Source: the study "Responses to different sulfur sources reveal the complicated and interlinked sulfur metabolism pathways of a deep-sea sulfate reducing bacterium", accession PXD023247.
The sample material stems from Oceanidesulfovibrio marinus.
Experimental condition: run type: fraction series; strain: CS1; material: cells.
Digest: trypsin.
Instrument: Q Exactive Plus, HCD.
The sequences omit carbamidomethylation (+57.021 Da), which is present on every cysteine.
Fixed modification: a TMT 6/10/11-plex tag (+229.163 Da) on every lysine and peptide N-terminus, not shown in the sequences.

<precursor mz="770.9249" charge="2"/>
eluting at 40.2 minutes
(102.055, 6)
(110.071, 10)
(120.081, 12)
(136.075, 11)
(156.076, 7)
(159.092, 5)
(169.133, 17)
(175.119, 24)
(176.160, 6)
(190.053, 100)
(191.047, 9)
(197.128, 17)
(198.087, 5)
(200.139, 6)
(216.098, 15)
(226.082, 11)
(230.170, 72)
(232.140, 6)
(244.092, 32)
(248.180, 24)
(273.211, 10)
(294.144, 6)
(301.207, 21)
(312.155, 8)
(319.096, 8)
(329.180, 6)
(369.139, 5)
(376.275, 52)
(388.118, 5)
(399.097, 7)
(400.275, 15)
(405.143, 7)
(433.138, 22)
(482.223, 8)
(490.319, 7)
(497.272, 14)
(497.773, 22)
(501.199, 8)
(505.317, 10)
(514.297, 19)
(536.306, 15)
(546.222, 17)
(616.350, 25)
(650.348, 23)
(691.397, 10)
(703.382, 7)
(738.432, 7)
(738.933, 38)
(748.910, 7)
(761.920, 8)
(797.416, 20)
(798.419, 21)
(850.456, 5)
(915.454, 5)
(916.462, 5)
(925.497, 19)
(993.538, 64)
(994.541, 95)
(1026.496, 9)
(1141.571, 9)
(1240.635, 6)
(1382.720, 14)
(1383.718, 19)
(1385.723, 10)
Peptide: AVTDSFWEK - high
Mods: only the fixed ones; Calculated monoisotopic mass: 1539.8339 Da; Mass error: +0.9 ppm; Intensity explained: 26%; Cleavages seen: 7 of 8; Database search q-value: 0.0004; Neutral mass: 1539.835 Da; Residues the ladder does not order: T3-D4
Fragment matches: {"102.055": "immonium E", "120.081": "immonium F", "159.092": "immonium W", "230.170": "tag ion", "273.211": "a1+", "301.207": "b1+", "376.275": "y1+", "400.275": "b2+", "505.317": "y2+", "616.350": "b4+", "691.397": "y3+", "703.382": "b5+", "761.920": "precursor-H2O++", "850.456": "b6+", "925.497": "y5+", "1141.571": "y7+", "1240.635": "y8+"}